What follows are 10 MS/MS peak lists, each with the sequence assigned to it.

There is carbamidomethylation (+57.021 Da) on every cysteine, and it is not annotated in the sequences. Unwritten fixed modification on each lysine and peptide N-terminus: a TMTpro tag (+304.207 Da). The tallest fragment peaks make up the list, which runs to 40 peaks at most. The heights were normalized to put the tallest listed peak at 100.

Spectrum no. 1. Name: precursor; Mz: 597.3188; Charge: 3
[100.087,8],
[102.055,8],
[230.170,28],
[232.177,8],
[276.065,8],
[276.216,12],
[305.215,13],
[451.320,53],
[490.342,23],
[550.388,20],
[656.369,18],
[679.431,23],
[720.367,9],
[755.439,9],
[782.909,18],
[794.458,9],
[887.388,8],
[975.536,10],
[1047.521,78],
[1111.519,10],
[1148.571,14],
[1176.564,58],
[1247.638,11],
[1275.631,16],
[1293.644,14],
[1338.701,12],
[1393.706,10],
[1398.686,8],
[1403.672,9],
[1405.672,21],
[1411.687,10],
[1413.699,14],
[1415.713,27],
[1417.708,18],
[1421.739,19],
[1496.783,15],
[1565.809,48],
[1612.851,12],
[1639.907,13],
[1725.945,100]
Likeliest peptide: M[Oxidation]REVCDEVK - very strong
Monoisotopic mass: 1788.9359 Da
Matched intensity: 37%
Backbone bonds with an ion: 5 of 8
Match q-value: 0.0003
Fragment matches: 451.320 = y1, 550.388 = y2, 679.431 = y3, 794.458 = y4, 1338.701 = y8, 1111.519 = b6, 720.367 = b3-NH3, 1047.521 = b6-CH4SO, 1176.564 = b7-CH4SO, 1275.631 = b8-CH4SO, 102.055 = Imm-E, 305.215 = cleaved tag

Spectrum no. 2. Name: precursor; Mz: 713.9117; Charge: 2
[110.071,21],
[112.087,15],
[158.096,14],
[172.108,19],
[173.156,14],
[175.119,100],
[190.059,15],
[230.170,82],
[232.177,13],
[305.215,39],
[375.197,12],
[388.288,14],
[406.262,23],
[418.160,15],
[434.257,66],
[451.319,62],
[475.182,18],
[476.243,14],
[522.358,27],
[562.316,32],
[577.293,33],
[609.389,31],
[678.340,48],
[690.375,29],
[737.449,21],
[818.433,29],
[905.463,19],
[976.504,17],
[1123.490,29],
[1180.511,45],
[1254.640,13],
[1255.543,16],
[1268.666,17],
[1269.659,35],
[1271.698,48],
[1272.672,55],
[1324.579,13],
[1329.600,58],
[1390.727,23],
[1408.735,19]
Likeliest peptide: EQQQSAK - very strong
Monoisotopic mass: 1425.8073 Da
Matched intensity: 33%
Backbone bonds with an ion: 6 of 6
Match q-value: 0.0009
Fragment matches: 451.319 = y1, 522.358 = y2, 609.389 = y3, 737.449 = y4, 434.257 = b1, 562.316 = b2, 690.375 = b3, 818.433 = b4, 905.463 = b5, 976.504 = b6, 406.262 = a1, 305.215 = cleaved tag

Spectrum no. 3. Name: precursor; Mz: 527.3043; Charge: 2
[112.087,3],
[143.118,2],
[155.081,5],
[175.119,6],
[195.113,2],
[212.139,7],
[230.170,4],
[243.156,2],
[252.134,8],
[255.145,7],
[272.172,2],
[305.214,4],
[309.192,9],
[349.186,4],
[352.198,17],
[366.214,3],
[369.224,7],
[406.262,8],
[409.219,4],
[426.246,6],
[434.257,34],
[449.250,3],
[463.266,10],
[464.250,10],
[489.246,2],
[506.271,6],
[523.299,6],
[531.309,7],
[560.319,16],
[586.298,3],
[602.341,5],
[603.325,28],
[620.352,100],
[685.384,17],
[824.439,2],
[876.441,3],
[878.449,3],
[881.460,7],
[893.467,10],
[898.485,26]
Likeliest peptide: EPPGPPR - very strong
Monoisotopic mass: 1052.5939 Da
Matched intensity: 68%
Backbone bonds with an ion: 6 of 6
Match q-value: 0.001
Fragment matches: 175.119 = y1, 272.172 = y2, 369.224 = y3, 426.246 = y4, 523.299 = y5, 620.352 = y6, 434.257 = b1, 531.309 = b2, 685.384 = b4, 255.145 = y2-NH3, 352.198 = y3-NH3, 409.219 = y4-NH3, 506.271 = y5-NH3, 603.325 = y6-NH3, 406.262 = a1, 155.081 = internal PG, 195.113 = internal PP, 252.134 = internal PPG, 349.186 = internal PPGP, 112.087 = Imm-R-NH3, 305.214 = cleaved tag

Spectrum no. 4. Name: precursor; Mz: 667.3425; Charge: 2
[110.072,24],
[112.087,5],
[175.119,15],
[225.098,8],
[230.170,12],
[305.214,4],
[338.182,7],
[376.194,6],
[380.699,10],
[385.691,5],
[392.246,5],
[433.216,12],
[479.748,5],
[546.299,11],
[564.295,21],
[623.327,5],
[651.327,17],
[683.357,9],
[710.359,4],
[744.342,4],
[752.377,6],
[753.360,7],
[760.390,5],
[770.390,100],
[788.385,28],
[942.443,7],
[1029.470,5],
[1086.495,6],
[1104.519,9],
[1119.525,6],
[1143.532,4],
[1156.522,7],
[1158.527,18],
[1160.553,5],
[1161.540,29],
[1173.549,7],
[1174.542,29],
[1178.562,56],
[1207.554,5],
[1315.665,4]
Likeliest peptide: SGDSHLGGGSR - very strong
Monoisotopic mass: 1332.6707 Da
Matched intensity: 58%
Backbone bonds with an ion: 7 of 10
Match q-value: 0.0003
Fragment matches: 175.119 = y1, 376.194 = y4, 433.216 = y5, 546.299 = y6, 683.357 = y7, 770.390 = y8, 942.443 = y10, 392.246 = b1, 564.295 = b3, 651.327 = b4, 788.385 = b5, 479.748 = b7++, 752.377 = y8-H2O, 753.360 = y8-NH3, 385.691 = b5-H2O++, 623.327 = a4, 760.390 = a5, 225.098 = internal SH, 338.182 = internal SHL, 110.072 = Imm-H, 112.087 = Imm-R-NH3, 305.214 = cleaved tag

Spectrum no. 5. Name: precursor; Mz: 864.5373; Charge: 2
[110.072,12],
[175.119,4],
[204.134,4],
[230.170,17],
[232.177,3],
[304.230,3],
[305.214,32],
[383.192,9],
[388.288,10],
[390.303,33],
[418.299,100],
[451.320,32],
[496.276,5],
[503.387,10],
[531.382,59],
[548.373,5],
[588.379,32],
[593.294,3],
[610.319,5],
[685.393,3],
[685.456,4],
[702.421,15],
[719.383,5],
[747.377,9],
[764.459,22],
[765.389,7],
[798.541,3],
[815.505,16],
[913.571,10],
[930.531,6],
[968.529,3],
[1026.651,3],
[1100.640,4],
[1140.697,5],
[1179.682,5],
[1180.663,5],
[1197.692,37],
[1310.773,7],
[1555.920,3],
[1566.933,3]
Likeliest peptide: LLPGLDLNHK - very strong
Monoisotopic mass: 1727.0591 Da
Matched intensity: 82%
Backbone bonds with an ion: 9 of 9
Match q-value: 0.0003
Fragment matches: 451.320 = y1, 588.379 = y2, 702.421 = y3, 815.505 = y4, 930.531 = y5, 1100.640 = y7, 1197.692 = y8, 1310.773 = y9, 418.299 = b1, 531.382 = b2, 685.456 = b4, 798.541 = b5, 913.571 = b6, 1026.651 = b7, 1140.697 = b8, 685.393 = y3-NH3, 1179.682 = y8-H2O, 1180.663 = y8-NH3, 390.303 = a1, 503.387 = a2, 383.192 = internal PGLD, 496.276 = internal PGLDL, 610.319 = internal PGLDLN, 110.072 = Imm-H, 305.214 = cleaved tag

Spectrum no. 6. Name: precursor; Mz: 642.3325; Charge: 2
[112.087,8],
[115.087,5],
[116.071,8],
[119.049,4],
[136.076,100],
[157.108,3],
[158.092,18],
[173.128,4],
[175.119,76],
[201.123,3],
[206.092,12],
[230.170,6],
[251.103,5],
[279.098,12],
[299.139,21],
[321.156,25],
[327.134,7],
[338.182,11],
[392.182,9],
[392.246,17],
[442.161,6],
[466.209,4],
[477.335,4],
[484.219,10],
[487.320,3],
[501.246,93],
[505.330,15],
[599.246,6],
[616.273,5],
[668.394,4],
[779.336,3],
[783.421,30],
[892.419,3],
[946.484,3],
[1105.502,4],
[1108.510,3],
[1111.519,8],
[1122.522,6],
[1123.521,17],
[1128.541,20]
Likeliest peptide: SIYDYYR - very strong
Monoisotopic mass: 1282.6518 Da
Matched intensity: 82%
Backbone bonds with an ion: 6 of 6
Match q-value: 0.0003
Fragment matches: 175.119 = y1, 338.182 = y2, 501.246 = y3, 616.273 = y4, 779.336 = y5, 892.419 = y6, 392.246 = b1, 505.330 = b2, 668.394 = b3, 783.421 = b4, 946.484 = b5, 157.108 = y1-H2O, 158.092 = y1-NH3, 321.156 = y2-NH3, 484.219 = y3-NH3, 599.246 = y4-NH3, 487.320 = b2-H2O, 477.335 = a2, 251.103 = internal YD-CO, 279.098 = internal YD, 299.139 = internal YY-CO, 327.134 = internal YY, 392.182 = internal IYD, 442.161 = internal YDY, 112.087 = Imm-R-NH3, 136.076 = Imm-Y

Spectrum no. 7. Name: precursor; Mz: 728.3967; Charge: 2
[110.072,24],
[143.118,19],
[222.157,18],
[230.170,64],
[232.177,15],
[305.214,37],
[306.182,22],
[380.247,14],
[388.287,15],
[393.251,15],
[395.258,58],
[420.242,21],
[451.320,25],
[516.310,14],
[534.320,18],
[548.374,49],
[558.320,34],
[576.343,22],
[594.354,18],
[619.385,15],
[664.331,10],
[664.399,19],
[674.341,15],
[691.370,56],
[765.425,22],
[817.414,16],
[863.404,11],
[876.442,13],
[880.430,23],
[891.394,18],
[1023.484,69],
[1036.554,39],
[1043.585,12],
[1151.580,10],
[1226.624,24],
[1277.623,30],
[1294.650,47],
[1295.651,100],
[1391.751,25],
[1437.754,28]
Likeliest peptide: DRDGCPK - very strong
Monoisotopic mass: 1454.7797 Da
Matched intensity: 28%
Backbone bonds with an ion: 5 of 6
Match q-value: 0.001
Fragment matches: 451.320 = y1, 548.374 = y2, 765.425 = y4, 1036.554 = y6, 420.242 = b1, 576.343 = b2, 691.370 = b3, 674.341 = b3-NH3, 891.394 = b5-NH3, 305.214 = cleaved tag

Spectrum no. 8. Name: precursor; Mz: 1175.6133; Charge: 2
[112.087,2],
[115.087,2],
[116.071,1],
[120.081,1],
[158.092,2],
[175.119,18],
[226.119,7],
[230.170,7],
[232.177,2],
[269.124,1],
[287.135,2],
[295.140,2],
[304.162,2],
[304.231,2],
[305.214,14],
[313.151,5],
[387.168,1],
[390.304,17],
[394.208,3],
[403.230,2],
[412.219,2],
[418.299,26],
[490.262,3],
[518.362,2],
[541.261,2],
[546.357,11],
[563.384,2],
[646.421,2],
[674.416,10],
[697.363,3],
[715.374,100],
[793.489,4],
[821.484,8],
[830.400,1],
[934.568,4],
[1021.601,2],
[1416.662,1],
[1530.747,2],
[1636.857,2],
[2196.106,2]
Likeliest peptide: IQQFLSQEELDPQSVER - very strong
Monoisotopic mass: 2349.2137 Da
Matched intensity: 90%
Backbone bonds with an ion: 12 of 16
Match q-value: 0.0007
Fragment matches: 175.119 = y1, 304.162 = y2, 403.230 = y3, 490.262 = y4, 715.374 = y6, 830.400 = y7, 1416.662 = y12, 418.299 = b1, 546.357 = b2, 674.416 = b3, 821.484 = b4, 934.568 = b5, 1021.601 = b6, 158.092 = y1-NH3, 287.135 = y2-NH3, 697.363 = y6-H2O, 390.304 = a1, 518.362 = a2, 646.421 = a3, 793.489 = a4, 226.119 = internal PQ, 295.140 = internal PQS-H2O, 313.151 = internal PQS, 412.219 = internal PQSV, 541.261 = internal PQSVE, 112.087 = Imm-R-NH3, 120.081 = Imm-F, 305.214 = cleaved tag

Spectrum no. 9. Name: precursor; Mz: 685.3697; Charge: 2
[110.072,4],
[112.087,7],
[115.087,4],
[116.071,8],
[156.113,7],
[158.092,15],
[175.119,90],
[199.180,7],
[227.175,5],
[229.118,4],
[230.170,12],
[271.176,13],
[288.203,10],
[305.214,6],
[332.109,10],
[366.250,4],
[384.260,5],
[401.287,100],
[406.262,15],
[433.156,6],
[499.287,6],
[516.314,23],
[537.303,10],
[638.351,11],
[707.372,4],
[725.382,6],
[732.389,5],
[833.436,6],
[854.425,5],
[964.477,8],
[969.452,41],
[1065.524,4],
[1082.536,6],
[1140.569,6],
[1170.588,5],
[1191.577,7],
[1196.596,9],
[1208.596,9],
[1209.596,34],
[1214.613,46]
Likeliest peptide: TMTSEDLLR - very strong
Monoisotopic mass: 1368.7244 Da
Matched intensity: 73%
Backbone bonds with an ion: 8 of 8
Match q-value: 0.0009
Fragment matches: 175.119 = y1, 288.203 = y2, 401.287 = y3, 516.314 = y4, 732.389 = y6, 833.436 = y7, 964.477 = y8, 406.262 = b1, 537.303 = b2, 638.351 = b3, 725.382 = b4, 854.425 = b5, 969.452 = b6, 1082.536 = b7, 158.092 = y1-NH3, 271.176 = y2-NH3, 384.260 = y3-NH3, 499.287 = y4-NH3, 707.372 = b4-H2O, 199.180 = internal LL-CO, 227.175 = internal LL, 229.118 = internal DL, 332.109 = internal SED, 433.156 = internal TSED, 112.087 = Imm-R-NH3, 305.214 = cleaved tag

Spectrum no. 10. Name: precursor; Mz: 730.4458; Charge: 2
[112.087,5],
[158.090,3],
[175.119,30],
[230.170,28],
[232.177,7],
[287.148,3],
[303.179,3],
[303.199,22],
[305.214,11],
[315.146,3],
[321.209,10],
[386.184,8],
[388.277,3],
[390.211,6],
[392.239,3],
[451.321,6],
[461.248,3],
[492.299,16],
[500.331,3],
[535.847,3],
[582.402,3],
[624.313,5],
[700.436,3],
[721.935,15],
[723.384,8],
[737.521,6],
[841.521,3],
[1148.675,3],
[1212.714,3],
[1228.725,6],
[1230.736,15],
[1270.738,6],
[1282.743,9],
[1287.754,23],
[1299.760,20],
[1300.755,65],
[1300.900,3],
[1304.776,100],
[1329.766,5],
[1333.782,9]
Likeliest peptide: KVYASQR - very strong
Monoisotopic mass: 1458.8804 Da
Matched intensity: 20%
Backbone bonds with an ion: 6 of 6
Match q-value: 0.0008
Fragment matches: 175.119 = y1, 303.179 = y2, 390.211 = y3, 461.248 = y4, 624.313 = y5, 723.384 = y6, 737.521 = b1, 535.847 = b4++, 721.935 = prec-NH3++, 112.087 = Imm-R-NH3, 305.214 = cleaved tag

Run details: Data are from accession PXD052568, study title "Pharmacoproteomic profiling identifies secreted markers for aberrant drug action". Species sampled: Homo sapiens. Secretome or cell samples prepared by SP3 with trypsin/LysC digestion, TMT or TMTpro labelling, and high-pH reversed-phase fractionation. Nano-LC C18 (50 cm) separation, data-dependent HCD on Q Exactive or Orbitrap Fusion Lumos. Protease: trypsin.